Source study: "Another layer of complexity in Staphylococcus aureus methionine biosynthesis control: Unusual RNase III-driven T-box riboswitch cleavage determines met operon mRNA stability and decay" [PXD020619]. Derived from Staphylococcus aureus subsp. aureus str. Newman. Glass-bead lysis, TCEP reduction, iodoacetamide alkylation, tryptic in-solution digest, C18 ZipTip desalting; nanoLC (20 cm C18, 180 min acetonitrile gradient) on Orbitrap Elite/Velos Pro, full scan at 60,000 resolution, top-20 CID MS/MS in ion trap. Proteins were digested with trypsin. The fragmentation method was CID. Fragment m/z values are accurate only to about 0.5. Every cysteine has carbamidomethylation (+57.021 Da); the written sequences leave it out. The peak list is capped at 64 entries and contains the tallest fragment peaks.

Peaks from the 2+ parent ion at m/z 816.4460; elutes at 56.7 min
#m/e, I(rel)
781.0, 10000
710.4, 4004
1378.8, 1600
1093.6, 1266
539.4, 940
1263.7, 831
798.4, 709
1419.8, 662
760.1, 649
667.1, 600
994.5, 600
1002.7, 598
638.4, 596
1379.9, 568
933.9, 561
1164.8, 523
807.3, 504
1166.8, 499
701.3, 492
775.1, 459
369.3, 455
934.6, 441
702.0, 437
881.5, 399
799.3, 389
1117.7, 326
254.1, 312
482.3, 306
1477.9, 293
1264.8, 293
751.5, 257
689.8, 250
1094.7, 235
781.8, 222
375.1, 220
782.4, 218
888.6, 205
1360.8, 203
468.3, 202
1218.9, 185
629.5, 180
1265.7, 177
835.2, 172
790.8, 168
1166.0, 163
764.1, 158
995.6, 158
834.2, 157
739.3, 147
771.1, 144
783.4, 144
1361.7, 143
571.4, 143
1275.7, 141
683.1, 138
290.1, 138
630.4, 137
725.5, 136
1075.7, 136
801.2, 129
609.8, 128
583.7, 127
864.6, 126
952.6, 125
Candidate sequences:
1. IVSGGTDNHLVAVDVK[Label:13C(6)15N(2)], probability 0.99
Mods: a heavy SILAC label on K16 | Formula: C64[13C]6H118N18[15N]2O24 | Monoisotopic mass: 1630.8770 Da | Cleavages seen: 13 of 15 | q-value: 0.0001 | From protein: Serine hydroxymethyltransferase (glyA, A6QIV7) | Location: 303-318 | Neutral mass: 1630.877 Da | Order not fixed by the main ion series: G4-T6
Annotation:
254.1  y2
369.3  y3
468.3  y4
539.4  y5
638.4  y6
667.1  y13++
710.4  y14++
751.5  y7
760.1  y15++
881.5  b9
888.6  y8
994.5  b10
995.6  b10 isotope
1002.7  y9
1093.6  b11
1094.7  b11 isotope
1117.7  y10
1263.7  b13
1264.8  b13 isotope
1360.8  b14-H2O
1378.8  b14
1379.9  b14 isotope
1419.8  y14
1477.9  b15